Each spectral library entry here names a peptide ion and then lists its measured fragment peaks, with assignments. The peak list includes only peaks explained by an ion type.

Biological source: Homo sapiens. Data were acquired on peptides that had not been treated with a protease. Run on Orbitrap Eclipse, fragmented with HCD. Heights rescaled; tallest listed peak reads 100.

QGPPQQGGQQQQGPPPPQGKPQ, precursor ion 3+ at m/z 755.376
(244.129,57) = y2
(266.114,36) = b3-NH3
(283.139,21) = b3
(323.170,47) = internal PPQ
(376.205,30) = y7^2+
(380.190,23) = b4
(424.738,36) = y8^2+
(473.260,35) = y9^2+
(605.333,23) = internal PPPQGK
(619.292,37) = b6-NH3
(636.317,32) = b6
(654.352,36) = y6
(675.319,29) = b7-H2O
(693.321,26) = b7
(750.352,35) = b8
(751.403,100) = y7
(848.458,83) = y8
(945.513,77) = y9
(1002.532,76) = y10
Est. probability: 99%

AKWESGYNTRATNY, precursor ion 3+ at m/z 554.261
(136.075,100) = imm(Y)
(159.090,12) = imm(W)
(182.080,27) = y1
(200.138,17) = b2
(216.099,5) = internal NT
(316.129,6) = internal WE
(386.218,8) = b3
(515.258,5) = b4
(597.289,4) = b10^2+
(602.297,3) = b5
(607.293,4) = y5-NH3
(624.302,7) = y5
(641.302,5) = b6-H2O
(642.297,5) = b6-NH3
(659.316,14) = b6
(674.339,4) = b12-H2O^2+
(674.829,3) = b12-NH3^2+
(683.335,6) = b12^2+
(708.336,7) = y6-NH3
(725.362,7) = y6
(731.352,6) = b13-H2O^2+
(731.846,10) = b13-NH3^2+
(732.342,11) = b13-NH3^2+ M+1
(740.355,18) = b13^2+
(804.369,6) = b7-H2O
(805.362,8) = b7-NH3
(822.376,21) = b7
(839.406,13) = y7
Est. probability: 99%